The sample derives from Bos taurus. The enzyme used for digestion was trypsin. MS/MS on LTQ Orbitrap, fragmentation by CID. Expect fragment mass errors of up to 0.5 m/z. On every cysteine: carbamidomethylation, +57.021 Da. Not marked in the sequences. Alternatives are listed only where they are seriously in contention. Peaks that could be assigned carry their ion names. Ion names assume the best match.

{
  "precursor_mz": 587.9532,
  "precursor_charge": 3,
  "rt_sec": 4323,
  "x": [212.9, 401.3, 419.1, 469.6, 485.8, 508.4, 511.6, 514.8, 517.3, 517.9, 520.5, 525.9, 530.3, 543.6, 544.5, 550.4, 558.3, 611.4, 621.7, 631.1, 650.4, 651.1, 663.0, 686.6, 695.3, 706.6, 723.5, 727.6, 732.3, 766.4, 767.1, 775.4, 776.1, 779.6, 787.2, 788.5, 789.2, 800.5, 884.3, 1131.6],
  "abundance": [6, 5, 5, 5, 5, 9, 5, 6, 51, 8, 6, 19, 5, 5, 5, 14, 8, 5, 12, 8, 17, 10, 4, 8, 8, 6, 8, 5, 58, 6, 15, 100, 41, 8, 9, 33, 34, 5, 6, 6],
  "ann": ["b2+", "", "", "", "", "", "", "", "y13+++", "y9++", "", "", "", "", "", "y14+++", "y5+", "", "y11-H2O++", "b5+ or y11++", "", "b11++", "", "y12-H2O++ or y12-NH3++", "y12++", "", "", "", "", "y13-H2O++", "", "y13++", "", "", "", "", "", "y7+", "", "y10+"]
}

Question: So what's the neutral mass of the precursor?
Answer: 1760.838 Da. Working: subtract the proton mass 1.00728 from the m/z, then multiply by 3.

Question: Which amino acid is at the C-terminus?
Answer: K, that is, lysine.

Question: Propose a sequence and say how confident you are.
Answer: LVCEEPPHELPQEGK (confident)

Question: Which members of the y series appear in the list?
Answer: y5, y7, y9, y10, y12, y13 and y14.

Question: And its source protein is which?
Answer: cGMP-dependent 3',5'-cyclic phosphodiesterase (PDE2A, P14099), residues 71 to 85.

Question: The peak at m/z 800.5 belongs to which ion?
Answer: That peak, m/z 800.5, is y7+: the last 7 residues (ELPQEGK), charge 1+.